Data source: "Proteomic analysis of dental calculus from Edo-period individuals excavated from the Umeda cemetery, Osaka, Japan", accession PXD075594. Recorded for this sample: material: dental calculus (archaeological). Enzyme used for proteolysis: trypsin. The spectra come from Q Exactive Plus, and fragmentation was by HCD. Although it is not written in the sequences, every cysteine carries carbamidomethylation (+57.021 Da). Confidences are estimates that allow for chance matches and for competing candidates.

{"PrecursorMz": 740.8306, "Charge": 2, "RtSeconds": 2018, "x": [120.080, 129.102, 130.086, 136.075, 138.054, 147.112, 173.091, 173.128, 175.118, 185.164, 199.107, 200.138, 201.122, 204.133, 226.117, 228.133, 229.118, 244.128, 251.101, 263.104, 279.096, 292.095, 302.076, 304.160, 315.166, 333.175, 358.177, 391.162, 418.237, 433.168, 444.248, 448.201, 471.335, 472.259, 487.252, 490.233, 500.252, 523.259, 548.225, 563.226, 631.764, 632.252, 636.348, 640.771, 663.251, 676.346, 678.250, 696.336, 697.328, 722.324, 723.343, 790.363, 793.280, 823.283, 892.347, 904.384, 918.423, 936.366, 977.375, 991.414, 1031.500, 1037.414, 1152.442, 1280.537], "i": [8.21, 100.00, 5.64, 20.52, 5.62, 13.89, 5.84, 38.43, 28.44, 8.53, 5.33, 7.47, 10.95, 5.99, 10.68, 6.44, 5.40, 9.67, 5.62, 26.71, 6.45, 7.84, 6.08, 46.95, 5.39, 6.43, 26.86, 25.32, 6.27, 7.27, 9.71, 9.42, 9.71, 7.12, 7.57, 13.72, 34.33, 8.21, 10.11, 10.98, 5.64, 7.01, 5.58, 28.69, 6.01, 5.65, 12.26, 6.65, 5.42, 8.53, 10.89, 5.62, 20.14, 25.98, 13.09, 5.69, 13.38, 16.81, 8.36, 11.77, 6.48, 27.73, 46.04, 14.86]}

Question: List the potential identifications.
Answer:
  SIKDTICN(deam)Q(deam)DER [very strong]

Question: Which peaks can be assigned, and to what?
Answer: 175.118 (y1), 304.160 (y2), 548.225 (y4), 663.251 (y5), 823.283 (y6), 936.366 (y7), 1037.414 (y8), 1152.442 (y9), 1280.537 (y10), 640.771 (y10++), 201.122 (b2), 631.764 (y10-H2O++), 632.252 (y10-NH3++), 173.128 (a2)

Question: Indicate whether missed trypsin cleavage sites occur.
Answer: 1, on the C-terminal side of K3.

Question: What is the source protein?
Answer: Coronin-1C (CORO1C, Q9ULV4), residues 450 to 461.